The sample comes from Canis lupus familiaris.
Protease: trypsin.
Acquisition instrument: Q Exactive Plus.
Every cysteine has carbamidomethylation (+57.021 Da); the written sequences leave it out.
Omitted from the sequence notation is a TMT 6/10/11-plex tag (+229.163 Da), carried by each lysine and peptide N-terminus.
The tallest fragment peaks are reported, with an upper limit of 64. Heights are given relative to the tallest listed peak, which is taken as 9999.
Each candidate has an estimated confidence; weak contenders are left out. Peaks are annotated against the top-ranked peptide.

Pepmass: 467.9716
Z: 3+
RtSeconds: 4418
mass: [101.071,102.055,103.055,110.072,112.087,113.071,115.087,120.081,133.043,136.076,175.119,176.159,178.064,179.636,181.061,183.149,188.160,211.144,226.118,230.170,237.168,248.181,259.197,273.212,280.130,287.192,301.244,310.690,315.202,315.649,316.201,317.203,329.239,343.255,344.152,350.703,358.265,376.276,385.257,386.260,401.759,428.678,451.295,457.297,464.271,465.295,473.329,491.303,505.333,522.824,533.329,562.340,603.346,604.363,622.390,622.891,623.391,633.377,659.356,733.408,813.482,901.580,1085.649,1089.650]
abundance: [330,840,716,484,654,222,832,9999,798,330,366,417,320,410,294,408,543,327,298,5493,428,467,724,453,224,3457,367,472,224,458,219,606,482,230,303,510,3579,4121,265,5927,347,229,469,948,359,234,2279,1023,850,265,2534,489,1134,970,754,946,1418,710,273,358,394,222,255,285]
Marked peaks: 120.081: immonium F, 230.170: cleaved tag, 376.276: y(1), 358.265: y(1)-18, 473.329: y(2), 603.346: b(3)-17, 112.087: immonium R-17, 317.203: b(1), 350.703: b(4)-17(2+), 310.690: b(3)(2+), 237.168: y(2)(2+), 813.482: b(5)-17, 464.271: b(2), 465.295: b(6)(2+)
Candidate: SFRPLVPK
Posterior probability: 95%
Chemical formula: C61[13C]8H114N14[15N]2O14; Theoretical neutral mass: 1400.8910 Da; Share of listed intensity explained: 46%; Bonds covered: 5 of 7; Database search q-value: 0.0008; Neutral mass: 1400.893 Da; Stretches of unproven order: P4-V6